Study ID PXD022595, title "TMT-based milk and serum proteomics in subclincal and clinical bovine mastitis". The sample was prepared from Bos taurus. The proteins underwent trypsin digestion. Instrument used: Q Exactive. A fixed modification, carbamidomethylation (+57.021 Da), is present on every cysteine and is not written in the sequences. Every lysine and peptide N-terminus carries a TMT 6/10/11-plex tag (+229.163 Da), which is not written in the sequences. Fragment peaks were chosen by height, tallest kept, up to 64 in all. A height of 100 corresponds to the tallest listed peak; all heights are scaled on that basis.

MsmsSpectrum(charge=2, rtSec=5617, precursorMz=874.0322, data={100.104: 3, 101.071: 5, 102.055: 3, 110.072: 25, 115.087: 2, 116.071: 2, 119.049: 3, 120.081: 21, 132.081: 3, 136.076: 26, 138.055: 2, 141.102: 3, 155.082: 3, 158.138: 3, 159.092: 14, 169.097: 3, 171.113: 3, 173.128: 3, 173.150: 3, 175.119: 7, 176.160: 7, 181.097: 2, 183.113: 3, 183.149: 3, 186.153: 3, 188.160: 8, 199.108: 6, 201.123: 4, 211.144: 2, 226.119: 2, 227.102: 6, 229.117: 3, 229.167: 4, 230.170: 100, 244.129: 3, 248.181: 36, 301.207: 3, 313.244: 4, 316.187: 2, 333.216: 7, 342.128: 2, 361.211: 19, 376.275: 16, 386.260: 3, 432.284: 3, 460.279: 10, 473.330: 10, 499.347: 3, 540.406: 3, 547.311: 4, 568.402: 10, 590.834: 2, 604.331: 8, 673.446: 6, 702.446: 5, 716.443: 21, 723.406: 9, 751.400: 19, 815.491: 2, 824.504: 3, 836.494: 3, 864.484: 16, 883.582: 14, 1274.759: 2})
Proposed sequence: MVSGFIPLKPTV (very strong)
Modified residues: only the fixed ones | Chemical formula: C77[13C]8H141N15[15N]2O19S | Precursor error: -1.2 ppm | Bond coverage: 9 of 11 | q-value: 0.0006 | Peptide ends: one end was not made by the enzyme | Order not shown by the fragments: P7-L8, P10-T11
Ion assignments:
230.170,intact tag
120.081,F immonium
716.443,b9^2+
751.400,b5
361.211,b1
864.484,b6
883.582,y6
568.402,PLK internal
460.279,b2
723.406,a5
604.331,b4
333.216,a1
673.446,y4
547.311,b3
201.123,y2-18
432.284,a2
836.494,a6
244.129,VSG internal
316.187,y3
226.119,VSG-18 internal
815.491,b11^2+